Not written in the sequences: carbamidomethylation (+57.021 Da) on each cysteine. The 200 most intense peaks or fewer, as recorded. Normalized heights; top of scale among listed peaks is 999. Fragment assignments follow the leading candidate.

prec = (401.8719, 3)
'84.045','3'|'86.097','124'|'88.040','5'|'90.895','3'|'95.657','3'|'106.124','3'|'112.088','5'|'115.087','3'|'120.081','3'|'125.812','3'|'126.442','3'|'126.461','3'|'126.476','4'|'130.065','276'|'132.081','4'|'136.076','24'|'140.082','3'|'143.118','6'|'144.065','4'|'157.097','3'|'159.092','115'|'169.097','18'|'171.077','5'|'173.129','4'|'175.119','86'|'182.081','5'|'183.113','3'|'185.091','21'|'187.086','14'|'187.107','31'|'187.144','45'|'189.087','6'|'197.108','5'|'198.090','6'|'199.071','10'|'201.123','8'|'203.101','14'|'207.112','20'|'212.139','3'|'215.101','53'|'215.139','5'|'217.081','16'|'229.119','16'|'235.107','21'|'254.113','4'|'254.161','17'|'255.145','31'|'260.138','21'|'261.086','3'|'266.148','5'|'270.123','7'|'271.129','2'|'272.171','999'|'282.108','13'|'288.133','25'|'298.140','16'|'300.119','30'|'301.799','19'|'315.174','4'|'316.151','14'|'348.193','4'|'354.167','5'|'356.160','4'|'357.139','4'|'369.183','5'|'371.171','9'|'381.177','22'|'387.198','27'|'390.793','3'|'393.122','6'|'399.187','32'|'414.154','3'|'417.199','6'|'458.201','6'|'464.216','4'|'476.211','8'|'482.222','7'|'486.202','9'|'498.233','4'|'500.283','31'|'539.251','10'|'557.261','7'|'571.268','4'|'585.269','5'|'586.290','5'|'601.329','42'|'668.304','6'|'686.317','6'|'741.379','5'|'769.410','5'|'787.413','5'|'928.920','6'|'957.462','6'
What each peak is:
mz,ion
175.119,y1 +R
272.171,y2 +P
387.198,y3 +D
500.283,y4 +L
601.329,y5 +T
787.413,y6 +W
215.101,b2 +VD
316.151,b3 +T
417.199,b4 +T
254.161,y2-H2O
255.145,y2-NH3
369.183,y3-H2O
298.140,b3-H2O
399.187,b4-H2O
585.269,b5-H2O
686.317,b6-H2O
187.107,a2
185.091,int(TT-H2O)
187.144,int(TL-CO)
189.087,int(DT-CO)
199.071,int(DT-H2O)
201.123,int(LD-CO)
203.101,int(TT)
215.139,int(TL)
217.081,int(DT)
229.119,int(LD)
260.138,int(TW-CO)
270.123,int(TW-H2O)
288.133,int(TW)
86.097,L/I immonium
88.040,D immonium
112.088,R-NH3 immonium
159.092,W immonium
271.129,int(TW-H2O) 13C
Peptide matches: {"VDTTWTLDPR": 0.99}
Formula: C53H82N14O18; Theoretical neutral mass: 1202.5932 Da; Precursor mass error: +0.6 ppm; Explained intensity: 73%; Bonds covered: 8 of 9

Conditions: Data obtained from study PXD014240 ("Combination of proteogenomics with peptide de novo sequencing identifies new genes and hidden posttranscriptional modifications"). Species of origin: Sordaria macrospora. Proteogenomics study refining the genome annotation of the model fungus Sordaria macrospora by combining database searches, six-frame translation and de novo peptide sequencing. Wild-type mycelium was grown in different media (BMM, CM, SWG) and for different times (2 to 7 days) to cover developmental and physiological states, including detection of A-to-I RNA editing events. Sample conditions: strain: R19027 (wild type); genotype: wild type; genome: PRJNA391581; material: mycelium; time: 7 days; medium: BMM liquid medium; method: trypsin digestion, pH 8. Protease used: trypsin.